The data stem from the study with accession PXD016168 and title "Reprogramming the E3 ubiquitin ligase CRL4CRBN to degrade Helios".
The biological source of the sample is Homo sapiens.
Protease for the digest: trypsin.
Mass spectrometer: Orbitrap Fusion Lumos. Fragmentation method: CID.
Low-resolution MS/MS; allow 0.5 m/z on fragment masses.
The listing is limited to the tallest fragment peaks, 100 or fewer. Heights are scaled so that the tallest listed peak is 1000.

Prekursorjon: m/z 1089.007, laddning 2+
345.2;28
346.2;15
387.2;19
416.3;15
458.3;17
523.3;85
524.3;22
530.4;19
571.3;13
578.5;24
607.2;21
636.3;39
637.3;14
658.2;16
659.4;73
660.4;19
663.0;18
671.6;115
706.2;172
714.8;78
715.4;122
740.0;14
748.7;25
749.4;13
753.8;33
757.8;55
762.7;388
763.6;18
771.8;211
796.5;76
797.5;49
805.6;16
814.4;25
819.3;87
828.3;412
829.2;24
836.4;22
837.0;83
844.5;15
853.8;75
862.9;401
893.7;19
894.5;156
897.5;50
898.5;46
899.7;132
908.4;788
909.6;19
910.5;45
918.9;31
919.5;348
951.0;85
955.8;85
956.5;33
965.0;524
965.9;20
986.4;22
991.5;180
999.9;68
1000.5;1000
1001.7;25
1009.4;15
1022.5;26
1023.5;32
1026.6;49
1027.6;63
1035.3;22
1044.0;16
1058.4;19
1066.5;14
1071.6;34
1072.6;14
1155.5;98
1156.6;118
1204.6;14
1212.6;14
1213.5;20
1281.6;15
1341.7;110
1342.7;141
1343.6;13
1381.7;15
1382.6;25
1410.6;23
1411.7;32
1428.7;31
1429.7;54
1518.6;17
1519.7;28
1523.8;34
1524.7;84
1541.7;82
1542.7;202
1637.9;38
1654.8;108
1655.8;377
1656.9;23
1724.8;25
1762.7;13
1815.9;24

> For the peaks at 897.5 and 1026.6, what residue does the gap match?
That is a gap of 129.1, so it matches glutamate (E) (residue mass 129.0).

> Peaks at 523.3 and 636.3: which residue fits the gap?
The difference is 113.0, which corresponds to leucine or isoleucine (L/I), residue mass 113.1.

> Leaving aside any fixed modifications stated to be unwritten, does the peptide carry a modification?
Modified: yes (a TMT 6/10/11-plex tag on the N-terminus, carbamidomethylation on C14 and carbamidomethylation on C17).

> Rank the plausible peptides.
1. (tmt)-SVNEHTEEGESLLC(cam)LAC(cam) (confident, 99%)

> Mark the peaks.
b14++ = 908.4; b13++ = 828.3; b12++ = 771.8; b10++ = 671.6; b10+ = 1341.7; b13+ = 1654.8; b8+ = 1155.5; y4+ = 523.3; b12-NH3+ = 1524.7; b12+ = 1541.7; b5+ = 796.5; b4+ = 659.4; b6+ = 897.5; b7+ = 1026.6; b5+ 13C = 797.5; y5+ = 636.3; b13-NH3+ = 1637.9; b12-H2O+ = 1523.8; b11-NH3+ = 1411.7; b11+ = 1428.7; y3-H2O+ = 345.2; y9+ = 1022.5; b11-H2O+ = 1410.6; y4+ 13C = 524.3; y7+ = 836.4; b4+ 13C = 660.4; y5+ 13C = 637.3

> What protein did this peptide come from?
Ankyrin repeat and KH domain-containing protein 1 (ANKHD1, Q8IWZ3), residues 230 to 246; it is shared, with other genes numbering 1.

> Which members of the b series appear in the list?
b4, b5, b6, b7, b8, b10, b11, b12, b13 and b14.

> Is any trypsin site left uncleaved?
None were missed.

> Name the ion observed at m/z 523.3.
Peak m/z 523.3 -> y4+: the last 4 residues (CLAC), charge 1+.